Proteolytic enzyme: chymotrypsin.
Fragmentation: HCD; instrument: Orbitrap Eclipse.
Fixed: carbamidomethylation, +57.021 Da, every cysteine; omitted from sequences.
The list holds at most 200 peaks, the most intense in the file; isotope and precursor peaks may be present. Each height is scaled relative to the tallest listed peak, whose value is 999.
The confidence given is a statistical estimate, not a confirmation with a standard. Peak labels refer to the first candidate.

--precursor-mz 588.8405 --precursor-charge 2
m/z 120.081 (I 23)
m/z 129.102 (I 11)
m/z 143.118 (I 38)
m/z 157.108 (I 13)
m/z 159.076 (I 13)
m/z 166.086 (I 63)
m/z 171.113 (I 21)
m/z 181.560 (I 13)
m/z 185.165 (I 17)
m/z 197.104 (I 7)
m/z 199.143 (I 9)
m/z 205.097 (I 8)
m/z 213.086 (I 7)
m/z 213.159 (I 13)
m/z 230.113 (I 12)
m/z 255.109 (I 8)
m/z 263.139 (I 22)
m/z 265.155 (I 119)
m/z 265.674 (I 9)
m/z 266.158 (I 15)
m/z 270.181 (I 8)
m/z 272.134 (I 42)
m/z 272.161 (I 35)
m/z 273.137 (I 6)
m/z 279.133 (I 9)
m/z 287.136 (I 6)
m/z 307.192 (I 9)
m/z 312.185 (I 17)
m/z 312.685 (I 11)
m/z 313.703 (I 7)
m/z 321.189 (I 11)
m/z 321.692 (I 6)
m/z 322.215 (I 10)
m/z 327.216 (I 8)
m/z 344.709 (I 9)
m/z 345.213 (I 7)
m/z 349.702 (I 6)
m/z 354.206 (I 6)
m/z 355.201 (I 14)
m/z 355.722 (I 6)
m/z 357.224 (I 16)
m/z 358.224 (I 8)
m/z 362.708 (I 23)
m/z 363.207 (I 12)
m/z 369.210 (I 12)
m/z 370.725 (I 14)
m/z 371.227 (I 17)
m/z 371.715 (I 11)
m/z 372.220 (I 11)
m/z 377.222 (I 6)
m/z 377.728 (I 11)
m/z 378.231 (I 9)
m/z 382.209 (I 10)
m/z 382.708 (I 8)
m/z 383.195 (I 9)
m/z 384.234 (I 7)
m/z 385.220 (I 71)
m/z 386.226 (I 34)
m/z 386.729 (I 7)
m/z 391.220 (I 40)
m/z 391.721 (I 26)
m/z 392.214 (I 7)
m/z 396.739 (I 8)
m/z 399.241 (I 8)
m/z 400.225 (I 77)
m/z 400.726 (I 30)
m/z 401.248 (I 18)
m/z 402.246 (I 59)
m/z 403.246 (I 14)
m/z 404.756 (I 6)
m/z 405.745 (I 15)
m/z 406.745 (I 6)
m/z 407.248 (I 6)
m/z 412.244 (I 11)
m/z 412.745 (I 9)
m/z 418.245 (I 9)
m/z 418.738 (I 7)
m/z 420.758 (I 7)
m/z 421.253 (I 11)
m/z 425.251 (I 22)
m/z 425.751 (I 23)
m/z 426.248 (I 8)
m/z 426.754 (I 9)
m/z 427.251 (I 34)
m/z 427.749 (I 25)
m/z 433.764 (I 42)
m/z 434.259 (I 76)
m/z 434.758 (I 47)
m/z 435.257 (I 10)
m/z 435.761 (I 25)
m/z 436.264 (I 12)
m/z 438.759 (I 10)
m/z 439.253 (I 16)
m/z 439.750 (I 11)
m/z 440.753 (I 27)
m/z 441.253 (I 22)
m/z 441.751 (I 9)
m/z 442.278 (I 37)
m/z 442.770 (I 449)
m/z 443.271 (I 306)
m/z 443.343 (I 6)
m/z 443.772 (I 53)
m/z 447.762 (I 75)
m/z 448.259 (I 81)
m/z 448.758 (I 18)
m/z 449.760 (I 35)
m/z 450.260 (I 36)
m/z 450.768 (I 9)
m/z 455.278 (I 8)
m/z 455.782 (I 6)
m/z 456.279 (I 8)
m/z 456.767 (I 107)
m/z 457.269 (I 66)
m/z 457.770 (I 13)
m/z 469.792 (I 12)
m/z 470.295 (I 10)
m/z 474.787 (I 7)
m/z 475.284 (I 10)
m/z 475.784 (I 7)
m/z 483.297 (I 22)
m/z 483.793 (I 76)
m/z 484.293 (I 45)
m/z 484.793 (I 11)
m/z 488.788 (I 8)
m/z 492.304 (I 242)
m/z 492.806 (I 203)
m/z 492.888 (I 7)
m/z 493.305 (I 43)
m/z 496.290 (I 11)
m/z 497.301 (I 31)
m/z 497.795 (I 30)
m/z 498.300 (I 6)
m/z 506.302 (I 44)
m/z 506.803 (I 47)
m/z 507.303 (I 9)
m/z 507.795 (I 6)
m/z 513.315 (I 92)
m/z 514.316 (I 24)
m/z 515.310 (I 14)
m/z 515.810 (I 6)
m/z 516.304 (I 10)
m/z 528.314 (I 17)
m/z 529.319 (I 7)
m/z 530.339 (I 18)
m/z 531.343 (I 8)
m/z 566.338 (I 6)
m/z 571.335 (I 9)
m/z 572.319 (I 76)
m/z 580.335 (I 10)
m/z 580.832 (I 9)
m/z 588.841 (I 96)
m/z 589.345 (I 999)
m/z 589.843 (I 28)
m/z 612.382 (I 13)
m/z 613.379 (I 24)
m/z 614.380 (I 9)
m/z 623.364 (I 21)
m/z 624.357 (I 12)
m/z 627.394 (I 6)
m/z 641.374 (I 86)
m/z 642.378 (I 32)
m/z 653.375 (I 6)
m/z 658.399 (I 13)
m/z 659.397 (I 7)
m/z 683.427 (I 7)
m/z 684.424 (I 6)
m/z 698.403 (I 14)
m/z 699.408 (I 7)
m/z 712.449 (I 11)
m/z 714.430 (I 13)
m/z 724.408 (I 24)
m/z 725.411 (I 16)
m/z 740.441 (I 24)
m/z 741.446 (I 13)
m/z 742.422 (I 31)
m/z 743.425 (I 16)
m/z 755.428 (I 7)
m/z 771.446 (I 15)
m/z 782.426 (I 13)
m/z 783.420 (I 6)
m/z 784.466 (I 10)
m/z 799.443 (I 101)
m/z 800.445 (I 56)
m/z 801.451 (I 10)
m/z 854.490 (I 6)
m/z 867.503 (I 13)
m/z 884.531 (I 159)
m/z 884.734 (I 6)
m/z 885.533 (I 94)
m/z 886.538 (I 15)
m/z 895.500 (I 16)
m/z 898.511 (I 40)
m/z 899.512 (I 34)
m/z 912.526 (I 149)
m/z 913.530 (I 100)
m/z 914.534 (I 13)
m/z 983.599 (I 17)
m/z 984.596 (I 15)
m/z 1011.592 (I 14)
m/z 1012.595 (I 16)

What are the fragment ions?
immonium F	120.081
y1+	166.086
b2-NH3+	255.109
y2+	265.155
y2+ 13C	266.158
int. GIV	270.181
b2+	272.134
int. TGI	272.161
b2+ 13C	273.137
int. QTG	287.136
b5-H2O++	312.185
b5-H2O++ 13C	312.685
b5++	321.189
b5++ 13C	321.692
a3+	357.224
a3+ 13C	358.224
b6-H2O++	362.708
b6-H2O++ 13C	363.207
int. TGIV	371.227
b6++	371.715
b6++ 13C	372.220
b3+	385.220
b3+ 13C	386.226
b7-H2O++	391.220
b7-H2O++ 13C	391.721
y7++	396.739
b7++	400.225
b7++ 13C	400.726
b8-H2O++	447.762
b8-H2O++ 13C	448.259
b8-H2O++ 13C2	448.758
b8++	456.767
b8++ 13C	457.269
b8++ 13C2	457.770
b4-NH3+	496.290
b9-H2O++	497.301
b9++	506.302
b9++ 13C	506.803
b9++ 13C2	507.303
b4+	513.315
b4+ 13C	514.316
precursor++	588.841
a5+	613.379
a5+ 13C	614.380
b5-H2O+	623.364
b5+	641.374
b5+ 13C	642.378
a6+	714.430
b6-H2O+	724.408
b6-H2O+ 13C	725.411
b6+	742.422
b6+ 13C	743.425
a7+	771.446
b7+	799.443
b7+ 13C	800.445
b7+ 13C2	801.451
a8+	884.531
a8+ 13C	885.533
a8+ 13C2	886.538
b8-NH3+	895.500
b8+	912.526
b8+ 13C	913.530
b8+ 13C2	914.534
a9+	983.599
a9+ 13C	984.596
b9+	1011.592
b9+ 13C	1012.595

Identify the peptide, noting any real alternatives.
#1 RDIKQTGIVF, 99%

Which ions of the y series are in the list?
y1, y2 and y7.